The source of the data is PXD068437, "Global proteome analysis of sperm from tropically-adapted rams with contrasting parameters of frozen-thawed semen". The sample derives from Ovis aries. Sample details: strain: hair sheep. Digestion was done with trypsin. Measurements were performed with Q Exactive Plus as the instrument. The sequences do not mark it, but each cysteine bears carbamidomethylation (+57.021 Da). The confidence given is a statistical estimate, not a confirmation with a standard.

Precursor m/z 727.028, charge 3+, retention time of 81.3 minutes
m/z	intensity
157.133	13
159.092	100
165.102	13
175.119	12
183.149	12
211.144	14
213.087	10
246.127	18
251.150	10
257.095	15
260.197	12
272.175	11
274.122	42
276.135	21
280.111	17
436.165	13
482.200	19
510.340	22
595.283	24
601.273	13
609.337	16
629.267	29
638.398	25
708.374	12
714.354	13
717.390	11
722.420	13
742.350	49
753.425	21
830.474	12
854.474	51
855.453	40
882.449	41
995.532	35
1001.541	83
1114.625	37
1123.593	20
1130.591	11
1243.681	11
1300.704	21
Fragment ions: y2 +LK at 260.20 | y4 +HI at 510.34 | y5 +Q at 638.40 | y6 +D at 753.43 | y7 +T at 854.47 | y8 +F at 1001.54 | y9 +L at 1114.63 | y10 +W at 1300.70 | b2 +LC at 274.12 | a2 at 246.13 | int(HI) at 251.15 | int(FQ) at 276.14 | int(CFQ) at 436.17 | int(TDQH) at 482.20 | imm. W at 159.09
Candidate sequences:
1. LCFQNSEWLFTDQHILK 0.99
Modified residues: only the fixed ones
Chemical formula: C100H147N25O28S
Share of listed intensity explained: 51%
Stretches of unproven order: L1-C2, F3-E7, H14-I15, L16-K17
Further peaks fit a co-eluting peptide: ETVQLCLSTVFR, 2+, precursor 726.88. Ions: y1 at 175.12 | y5 at 609.34 | y6 at 722.42 | y7 at 882.45 | y8 at 995.53 | y9 at 1123.59